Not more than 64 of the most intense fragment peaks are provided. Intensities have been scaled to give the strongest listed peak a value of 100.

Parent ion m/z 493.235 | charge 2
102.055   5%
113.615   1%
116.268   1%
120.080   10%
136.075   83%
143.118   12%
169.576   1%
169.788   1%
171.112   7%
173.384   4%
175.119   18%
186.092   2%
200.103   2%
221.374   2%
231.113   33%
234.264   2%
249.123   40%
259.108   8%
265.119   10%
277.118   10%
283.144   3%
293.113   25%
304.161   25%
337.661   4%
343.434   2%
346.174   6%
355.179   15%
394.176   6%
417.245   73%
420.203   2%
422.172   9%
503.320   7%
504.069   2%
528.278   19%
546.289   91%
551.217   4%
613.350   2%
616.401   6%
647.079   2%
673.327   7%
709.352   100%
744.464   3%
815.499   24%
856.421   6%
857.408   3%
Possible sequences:
1) EFYQ[Deamidated]LER | 0.99
Explained intensity: 80%; Bonds covered: 6 of 6; Source protein: Ribosomal silencing factor RsfS (rsfS, A0A0D8FYF7); Location: 125-131; Residues whose order the peaks leave open: none
Peak identities:
102.055   5% "a1+"
113.615   1% "none"
116.268   1% "none"
120.080   10% "immonium F"
136.075   83% "immonium Y"
143.118   12% "none"
169.576   1% "none"
169.788   1% "none"
171.112   7% "none"
173.384   4% "none"
175.119   18% "y1+"
186.092   2% "none"
200.103   2% "none"
221.374   2% "none"
231.113   33% "none"
234.264   2% "none"
249.123   40% "a2+"
259.108   8% "b2-H2O+"
265.119   10% "int YQ[Deamidated]-CO"
277.118   10% "b2+"
283.144   3% "none"
293.113   25% "int YQ[Deamidated]"
304.161   25% "y2+"
337.661   4% "none"
343.434   2% "none"
346.174   6% "y5-H2O++"
355.179   15% "y5++"
394.176   6% "none"
417.245   73% "y3+"
420.203   2% "y6-NH3++"
422.172   9% "b3-H2O+"
503.320   7% "none"
504.069   2% "none"
528.278   19% "y4-H2O+"
546.289   91% "y4+"
551.217   4% "b4-H2O+"
613.350   2% "none"
616.401   6% "none"
647.079   2% "none"
673.327   7% "none"
709.352   100% "y5+"
744.464   3% "none"
815.499   24% "none"
856.421   6% "y6+"
857.408   3% "none"

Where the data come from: The sample is from Ferrimicrobium acidiphilum DSM 19497. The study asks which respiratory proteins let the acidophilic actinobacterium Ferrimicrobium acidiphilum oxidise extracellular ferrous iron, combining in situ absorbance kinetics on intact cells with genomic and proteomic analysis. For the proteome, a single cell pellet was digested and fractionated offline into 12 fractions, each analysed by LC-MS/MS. Conditions of this sample: strain: DSM 19497; material: cells. Enzymatic digestion was performed using trypsin. Instrument = Orbitrap Fusion; fragmentation = HCD.